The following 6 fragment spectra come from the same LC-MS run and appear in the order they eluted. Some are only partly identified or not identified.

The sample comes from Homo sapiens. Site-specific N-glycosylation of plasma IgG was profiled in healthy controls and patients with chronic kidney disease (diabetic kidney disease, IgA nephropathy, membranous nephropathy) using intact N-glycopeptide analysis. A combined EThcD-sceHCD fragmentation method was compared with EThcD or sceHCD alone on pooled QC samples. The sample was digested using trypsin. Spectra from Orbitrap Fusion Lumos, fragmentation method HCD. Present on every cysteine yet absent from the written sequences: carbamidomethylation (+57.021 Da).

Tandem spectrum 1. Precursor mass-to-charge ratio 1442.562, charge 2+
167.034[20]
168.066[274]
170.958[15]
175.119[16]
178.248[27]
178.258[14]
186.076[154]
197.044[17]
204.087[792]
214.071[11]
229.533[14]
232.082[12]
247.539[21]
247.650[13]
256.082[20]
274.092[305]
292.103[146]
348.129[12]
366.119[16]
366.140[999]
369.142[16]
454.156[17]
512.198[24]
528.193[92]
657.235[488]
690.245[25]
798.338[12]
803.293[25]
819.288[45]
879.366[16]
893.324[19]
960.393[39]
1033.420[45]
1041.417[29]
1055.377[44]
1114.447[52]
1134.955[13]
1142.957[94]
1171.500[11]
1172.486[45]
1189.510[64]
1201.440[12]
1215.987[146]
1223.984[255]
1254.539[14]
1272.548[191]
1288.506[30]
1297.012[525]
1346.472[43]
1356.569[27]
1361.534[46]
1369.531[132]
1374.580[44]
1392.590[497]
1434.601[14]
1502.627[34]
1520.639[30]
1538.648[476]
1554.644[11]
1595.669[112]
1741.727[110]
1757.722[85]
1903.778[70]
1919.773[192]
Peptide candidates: none found

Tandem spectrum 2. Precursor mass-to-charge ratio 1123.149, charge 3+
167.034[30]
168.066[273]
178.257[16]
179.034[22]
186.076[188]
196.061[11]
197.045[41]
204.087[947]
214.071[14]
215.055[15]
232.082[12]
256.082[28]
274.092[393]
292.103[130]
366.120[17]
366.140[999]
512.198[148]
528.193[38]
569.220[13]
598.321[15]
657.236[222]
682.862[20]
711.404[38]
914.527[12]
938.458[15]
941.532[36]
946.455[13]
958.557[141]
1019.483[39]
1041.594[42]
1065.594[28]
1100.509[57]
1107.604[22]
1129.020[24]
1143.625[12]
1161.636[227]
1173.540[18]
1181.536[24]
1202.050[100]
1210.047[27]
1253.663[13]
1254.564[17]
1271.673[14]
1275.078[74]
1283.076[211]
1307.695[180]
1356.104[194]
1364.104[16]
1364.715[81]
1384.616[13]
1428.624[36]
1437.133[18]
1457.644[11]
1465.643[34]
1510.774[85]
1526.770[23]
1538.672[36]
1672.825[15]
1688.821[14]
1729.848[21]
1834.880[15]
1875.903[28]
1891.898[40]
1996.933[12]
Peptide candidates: {"TPLTANITK plus an N-glycan near 2409 Da; its composition is open": 0.90}
Peak assignments: b6 = 598.32; b7 = 711.40; HexNAc-2H2O oxonium = 168.07; HexNAc-H2O oxonium = 186.08; HexNAc oxonium = 204.09; NeuAc-H2O oxonium = 274.09; NeuAc oxonium = 292.10; HexHexNAc oxonium = 366.14; HexHexNAcFuc oxonium = 512.20; Hex2HexNAc oxonium = 528.19; HexHexNAcNeuAc oxonium = 657.24; Y2 2+ = 682.86; Y0 = 958.56; Y1 = 1161.64; Y1+Fuc = 1307.70; Y2 = 1364.72; Y2+Fuc = 1510.77; Y3 = 1526.77; Y4 = 1688.82

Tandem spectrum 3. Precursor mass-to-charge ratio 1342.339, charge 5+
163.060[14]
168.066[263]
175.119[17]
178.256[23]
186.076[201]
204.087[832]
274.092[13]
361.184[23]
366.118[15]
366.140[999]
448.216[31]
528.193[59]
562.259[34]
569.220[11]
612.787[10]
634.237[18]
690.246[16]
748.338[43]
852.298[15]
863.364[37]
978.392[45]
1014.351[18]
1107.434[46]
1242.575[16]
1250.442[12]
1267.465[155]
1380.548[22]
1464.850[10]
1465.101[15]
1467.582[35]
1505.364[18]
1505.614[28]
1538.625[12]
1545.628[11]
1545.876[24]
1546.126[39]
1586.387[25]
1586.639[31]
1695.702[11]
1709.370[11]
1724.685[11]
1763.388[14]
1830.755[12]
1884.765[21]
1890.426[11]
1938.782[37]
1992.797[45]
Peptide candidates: unidentified

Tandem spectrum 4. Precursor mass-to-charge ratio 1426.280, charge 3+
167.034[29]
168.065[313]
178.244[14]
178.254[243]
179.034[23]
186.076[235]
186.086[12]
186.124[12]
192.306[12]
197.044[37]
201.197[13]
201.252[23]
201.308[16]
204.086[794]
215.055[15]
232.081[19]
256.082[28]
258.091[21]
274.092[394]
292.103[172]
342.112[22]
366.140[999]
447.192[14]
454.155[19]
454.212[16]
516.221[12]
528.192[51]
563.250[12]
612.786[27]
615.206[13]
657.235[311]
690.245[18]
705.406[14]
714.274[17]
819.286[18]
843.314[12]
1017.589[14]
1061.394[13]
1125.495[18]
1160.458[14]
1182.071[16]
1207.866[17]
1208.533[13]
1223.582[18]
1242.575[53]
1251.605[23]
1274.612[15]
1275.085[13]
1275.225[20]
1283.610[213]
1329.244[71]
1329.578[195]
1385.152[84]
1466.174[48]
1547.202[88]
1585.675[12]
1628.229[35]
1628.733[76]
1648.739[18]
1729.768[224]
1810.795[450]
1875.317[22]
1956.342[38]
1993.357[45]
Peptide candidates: {"LAGKPTHVN(+1913.68)VSVVM(+15.99)AEVDGTCY": 0.90}
Monoisotopic mass: 4275.8067 Da
Bond coverage: 8 of 21
From protein: Isoform 1 of Immunoglobulin heavy constant alpha 1 (IGHA1, P01876-1)
Stretches of unproven order: L1-H7, V8-V10, S11-V12, M14-A15, D18-T20, C21-Y22
Peak assignments: y2 = 342.11; y5 = 615.21; y6 = 714.27; y7 = 843.31; y9 = 1061.39; y10 = 1160.46; b7 = 705.41; b10 = 1017.59; HexNAc-2H2O oxonium = 168.07; HexNAc-H2O oxonium = 186.08; HexNAc oxonium = 204.09; NeuAc-H2O oxonium = 274.09; NeuAc oxonium = 292.10; HexHexNAc oxonium = 366.14; Hex2HexNAc oxonium = 528.19; HexHexNAcNeuAc oxonium = 657.24; Y0 2+ = 1182.07; Y1 2+ = 1283.61; Y2 2+ = 1385.15; Y3 2+ = 1466.17; Y4 2+ = 1547.20; Y5 2+ = 1628.23; int. GK = 186.12; int. VM(+15.99)AE = 447.19; Y5 2+ 13C = 1628.73

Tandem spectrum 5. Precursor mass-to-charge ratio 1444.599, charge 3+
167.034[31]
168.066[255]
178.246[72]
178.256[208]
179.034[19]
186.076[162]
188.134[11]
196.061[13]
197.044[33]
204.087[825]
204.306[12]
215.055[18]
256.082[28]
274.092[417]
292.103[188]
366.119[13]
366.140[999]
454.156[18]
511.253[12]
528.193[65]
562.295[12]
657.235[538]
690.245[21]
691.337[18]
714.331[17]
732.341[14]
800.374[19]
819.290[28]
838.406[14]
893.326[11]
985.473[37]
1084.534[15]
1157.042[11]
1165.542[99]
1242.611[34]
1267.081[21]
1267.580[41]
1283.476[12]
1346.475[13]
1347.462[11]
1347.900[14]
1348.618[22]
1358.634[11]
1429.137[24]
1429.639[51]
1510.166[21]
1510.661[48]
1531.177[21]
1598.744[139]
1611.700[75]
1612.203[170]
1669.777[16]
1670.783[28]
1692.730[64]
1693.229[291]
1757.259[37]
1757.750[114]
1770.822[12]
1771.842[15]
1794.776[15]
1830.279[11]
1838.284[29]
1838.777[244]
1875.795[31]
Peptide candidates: {"EN(+2204.77)LTAPGSDSAVFFEQGTTR": 0.90}
Monoisotopic mass: 4330.7641 Da
Bond coverage: 9 of 19
From protein: Ceruloplasmin (CP, P00450)
Stretches of unproven order: E1-L3, P6-D9, S10-A11, Q16-R20
Peak assignments: y5 = 562.30; y6 = 691.34; y7 = 838.41; y8 = 985.47; y9 = 1084.53; y11 = 1242.61; y15 = 1598.74; y16 = 1669.78; y17 = 1770.82; y13-NH3 2+ = 714.33; b5-H2O = 511.25; HexNAc-2H2O oxonium = 168.07; HexNAc-H2O oxonium = 186.08; HexNAc oxonium = 204.09; NeuAc-H2O oxonium = 274.09; NeuAc oxonium = 292.10; HexHexNAc oxonium = 366.14; Hex2HexNAc oxonium = 528.19; HexHexNAcNeuAc oxonium = 657.24; Y1 2+ = 1165.54; Y2 2+ = 1267.08; Y4 2+ = 1429.14; Y5 2+ = 1510.17; Y2 2+ 13C = 1267.58; Y4 2+ 13C = 1429.64; Y5 2+ 13C = 1510.66; y16 13C = 1670.78

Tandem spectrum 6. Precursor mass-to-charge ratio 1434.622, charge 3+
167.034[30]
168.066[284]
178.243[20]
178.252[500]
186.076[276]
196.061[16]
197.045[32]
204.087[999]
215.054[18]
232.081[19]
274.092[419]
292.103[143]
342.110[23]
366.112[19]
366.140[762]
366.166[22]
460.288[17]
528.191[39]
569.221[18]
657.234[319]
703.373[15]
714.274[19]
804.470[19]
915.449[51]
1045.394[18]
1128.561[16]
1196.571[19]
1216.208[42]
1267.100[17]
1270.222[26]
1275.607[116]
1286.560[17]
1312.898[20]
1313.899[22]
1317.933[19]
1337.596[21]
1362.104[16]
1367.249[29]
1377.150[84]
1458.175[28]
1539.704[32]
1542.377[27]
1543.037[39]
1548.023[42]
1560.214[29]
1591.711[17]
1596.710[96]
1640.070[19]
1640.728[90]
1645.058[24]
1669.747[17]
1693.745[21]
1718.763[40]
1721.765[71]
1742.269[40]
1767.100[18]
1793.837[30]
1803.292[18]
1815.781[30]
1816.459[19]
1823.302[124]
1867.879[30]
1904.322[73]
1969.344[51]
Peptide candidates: not identified